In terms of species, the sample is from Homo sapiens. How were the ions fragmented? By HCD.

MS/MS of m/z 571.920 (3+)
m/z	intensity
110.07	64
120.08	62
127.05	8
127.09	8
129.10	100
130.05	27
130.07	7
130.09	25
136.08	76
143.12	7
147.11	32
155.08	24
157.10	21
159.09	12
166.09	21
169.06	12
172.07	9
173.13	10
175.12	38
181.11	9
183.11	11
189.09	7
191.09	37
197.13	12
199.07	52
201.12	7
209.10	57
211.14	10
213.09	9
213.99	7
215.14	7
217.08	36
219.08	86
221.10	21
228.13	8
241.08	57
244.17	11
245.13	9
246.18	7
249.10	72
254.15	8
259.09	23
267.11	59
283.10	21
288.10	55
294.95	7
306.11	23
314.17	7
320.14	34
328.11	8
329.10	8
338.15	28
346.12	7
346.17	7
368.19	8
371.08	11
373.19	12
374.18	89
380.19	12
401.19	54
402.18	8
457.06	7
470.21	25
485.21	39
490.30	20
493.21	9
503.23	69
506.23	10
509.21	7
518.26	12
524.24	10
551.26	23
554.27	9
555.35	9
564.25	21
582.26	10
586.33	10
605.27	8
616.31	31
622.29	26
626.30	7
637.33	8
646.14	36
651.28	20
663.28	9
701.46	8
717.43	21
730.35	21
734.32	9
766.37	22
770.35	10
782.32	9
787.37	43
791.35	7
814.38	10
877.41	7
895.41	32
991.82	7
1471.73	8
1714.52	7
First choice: M[Oxidation]ASIYSEEGNIEHAF, very strong
PTMs: oxidation on M1
Monoisotopic mass: 1712.7352 Da
Bond coverage: 9 of 14
Order not fixed by the main ion series: M1-A2, I4-Y5, S6-E8, H13-A14
Peak assignments:
y1 166.09
y3 374.18
y4 503.23
y5 616.31
y6 730.35
y7 787.37
b2 219.08
b3 306.11
b5 582.26
y4-H2O 485.21
y7-NH3 770.35
b2-CH4SO 155.08
b3-H2O 288.10
b4-H2O 401.19
b5-CH4SO 518.26
b5-H2O 564.25
b6-H2O 651.28
a2 191.09
internal EHA-H2O 320.14
internal EHA 338.15
internal IEH 380.19
imm H 110.07
imm F 120.08
imm Y 136.08